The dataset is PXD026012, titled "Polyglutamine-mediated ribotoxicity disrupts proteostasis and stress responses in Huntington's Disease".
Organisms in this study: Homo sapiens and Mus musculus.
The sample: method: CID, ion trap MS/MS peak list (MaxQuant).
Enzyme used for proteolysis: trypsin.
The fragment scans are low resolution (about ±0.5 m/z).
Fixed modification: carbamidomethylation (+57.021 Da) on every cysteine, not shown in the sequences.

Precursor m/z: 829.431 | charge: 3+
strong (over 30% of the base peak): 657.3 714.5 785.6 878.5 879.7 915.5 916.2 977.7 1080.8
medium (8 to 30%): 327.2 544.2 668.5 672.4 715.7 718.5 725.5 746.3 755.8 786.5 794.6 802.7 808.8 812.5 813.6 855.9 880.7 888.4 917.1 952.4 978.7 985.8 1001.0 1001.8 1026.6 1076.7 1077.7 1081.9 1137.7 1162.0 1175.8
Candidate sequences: {"[+43.0058]-GLLCGLGAGVAEAVVVVCPMETIK": "low"}
Fragment matches: 718.5 = y(6) | 878.5 = y(7) | 977.7 = y(8) | 1076.7 = y(9) | 1175.8 = y(10) | 915.5 = y(18) 2+ | 1001.0 = y(20) 2+ | 1080.8 = y(21) 2+ | 327.2 = b(3) | 544.2 = b(5) | 657.3 = b(6) | 714.5 = b(7) | 785.6 = b(8) | 755.8 = b(16) 2+ | 1162.0 = b(23)-H2O 2+ | 786.5 = b(8) iso1 | 978.7 = y(8) iso1 | 1077.7 = y(9) iso1